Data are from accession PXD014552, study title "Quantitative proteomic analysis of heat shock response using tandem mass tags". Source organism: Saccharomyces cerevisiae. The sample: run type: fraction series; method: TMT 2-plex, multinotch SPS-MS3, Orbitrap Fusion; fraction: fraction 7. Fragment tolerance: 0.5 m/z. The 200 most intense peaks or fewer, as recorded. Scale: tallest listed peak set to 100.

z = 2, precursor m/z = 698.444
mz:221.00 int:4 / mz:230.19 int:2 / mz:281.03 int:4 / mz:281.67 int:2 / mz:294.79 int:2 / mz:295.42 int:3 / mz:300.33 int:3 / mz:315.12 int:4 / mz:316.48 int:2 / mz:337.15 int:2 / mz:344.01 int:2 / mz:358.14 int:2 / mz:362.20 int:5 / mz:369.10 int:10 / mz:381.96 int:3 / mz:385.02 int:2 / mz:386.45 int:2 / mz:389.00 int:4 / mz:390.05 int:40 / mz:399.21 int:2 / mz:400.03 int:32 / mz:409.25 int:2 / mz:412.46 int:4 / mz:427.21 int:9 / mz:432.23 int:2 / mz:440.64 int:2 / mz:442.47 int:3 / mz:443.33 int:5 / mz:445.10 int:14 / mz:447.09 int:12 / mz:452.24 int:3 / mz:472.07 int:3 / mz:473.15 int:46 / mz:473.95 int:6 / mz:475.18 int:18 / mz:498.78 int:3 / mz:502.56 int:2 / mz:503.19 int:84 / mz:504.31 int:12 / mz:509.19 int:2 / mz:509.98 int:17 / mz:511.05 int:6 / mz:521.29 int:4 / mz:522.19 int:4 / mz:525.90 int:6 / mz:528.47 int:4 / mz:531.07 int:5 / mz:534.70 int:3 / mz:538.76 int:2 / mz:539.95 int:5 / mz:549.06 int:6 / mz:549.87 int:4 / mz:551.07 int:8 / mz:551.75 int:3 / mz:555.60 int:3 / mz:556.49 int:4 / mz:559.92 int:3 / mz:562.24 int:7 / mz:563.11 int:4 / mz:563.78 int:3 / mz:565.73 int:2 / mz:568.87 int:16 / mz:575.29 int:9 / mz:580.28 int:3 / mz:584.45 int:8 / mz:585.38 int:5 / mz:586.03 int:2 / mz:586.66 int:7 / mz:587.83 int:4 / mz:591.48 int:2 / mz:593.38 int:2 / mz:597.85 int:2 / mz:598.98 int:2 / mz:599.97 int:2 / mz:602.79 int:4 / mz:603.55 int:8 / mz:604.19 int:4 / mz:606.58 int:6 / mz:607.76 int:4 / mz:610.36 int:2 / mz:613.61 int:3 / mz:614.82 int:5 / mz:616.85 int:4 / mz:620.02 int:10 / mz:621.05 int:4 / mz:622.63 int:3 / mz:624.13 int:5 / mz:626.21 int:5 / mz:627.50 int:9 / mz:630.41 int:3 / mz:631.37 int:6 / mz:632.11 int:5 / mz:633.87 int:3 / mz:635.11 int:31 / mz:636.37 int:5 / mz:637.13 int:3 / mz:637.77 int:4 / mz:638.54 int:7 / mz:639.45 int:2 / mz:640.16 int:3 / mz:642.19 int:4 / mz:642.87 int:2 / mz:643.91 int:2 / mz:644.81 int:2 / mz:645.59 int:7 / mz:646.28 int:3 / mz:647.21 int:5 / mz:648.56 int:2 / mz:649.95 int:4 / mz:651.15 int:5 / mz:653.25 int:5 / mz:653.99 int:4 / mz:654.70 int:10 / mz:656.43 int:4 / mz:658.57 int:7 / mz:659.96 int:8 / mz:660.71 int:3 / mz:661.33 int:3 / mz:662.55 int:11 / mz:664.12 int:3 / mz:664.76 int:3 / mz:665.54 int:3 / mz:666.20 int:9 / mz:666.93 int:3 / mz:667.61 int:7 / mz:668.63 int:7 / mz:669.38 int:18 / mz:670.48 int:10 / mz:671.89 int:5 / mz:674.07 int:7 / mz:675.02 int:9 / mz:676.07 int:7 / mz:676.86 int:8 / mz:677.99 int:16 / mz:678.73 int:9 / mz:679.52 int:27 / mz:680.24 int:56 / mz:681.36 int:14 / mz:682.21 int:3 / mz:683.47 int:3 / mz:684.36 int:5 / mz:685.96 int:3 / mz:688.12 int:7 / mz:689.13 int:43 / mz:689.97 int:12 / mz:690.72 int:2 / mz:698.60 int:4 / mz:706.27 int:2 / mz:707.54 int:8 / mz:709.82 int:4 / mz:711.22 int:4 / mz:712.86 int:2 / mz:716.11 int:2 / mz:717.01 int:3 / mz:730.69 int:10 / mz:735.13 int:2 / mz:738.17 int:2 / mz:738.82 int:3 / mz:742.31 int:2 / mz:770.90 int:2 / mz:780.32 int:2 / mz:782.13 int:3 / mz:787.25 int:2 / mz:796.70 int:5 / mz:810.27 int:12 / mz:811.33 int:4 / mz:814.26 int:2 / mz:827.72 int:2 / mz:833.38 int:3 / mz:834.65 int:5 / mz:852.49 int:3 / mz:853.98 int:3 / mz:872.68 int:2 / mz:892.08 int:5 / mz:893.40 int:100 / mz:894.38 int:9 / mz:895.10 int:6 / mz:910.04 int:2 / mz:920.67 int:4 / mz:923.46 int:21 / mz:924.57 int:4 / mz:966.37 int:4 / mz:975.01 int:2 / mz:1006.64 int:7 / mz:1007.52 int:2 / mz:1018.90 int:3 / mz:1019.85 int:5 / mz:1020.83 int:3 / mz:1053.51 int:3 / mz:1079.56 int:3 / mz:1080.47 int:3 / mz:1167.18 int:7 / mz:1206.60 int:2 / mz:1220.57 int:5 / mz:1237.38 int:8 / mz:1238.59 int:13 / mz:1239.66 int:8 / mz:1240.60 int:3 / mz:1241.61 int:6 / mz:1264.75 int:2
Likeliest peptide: [+229.1629]-C[+57.0215]IPPLLPK[+229.1629]
Certainty: 90%
Mods: a TMT 6/10/11-plex tag on the N-terminus, carbamidomethylation on C1 and a TMT 6/10/11-plex tag on K8
Monoisotopic mass: 1394.8725 Da
Matched intensity: 29%
Cleavages seen: 4 of 7
Species: Saccharomyces cerevisiae
Order not fixed by the main ion series: P3-L5, P7-K8
Ion assignments:
b1+ 390.05
y6++ 447.09
y2+ 473.15
y2+ M+1 473.95
a2+ 475.18
b2+ 503.19
b2+ M+1 504.31
prec-H2O++ 689.13
b5+ 810.27
b5+ M+1 811.33
y6+ 893.40
y6+ M+1 894.38
b6+ 923.46
b6+ M+1 924.57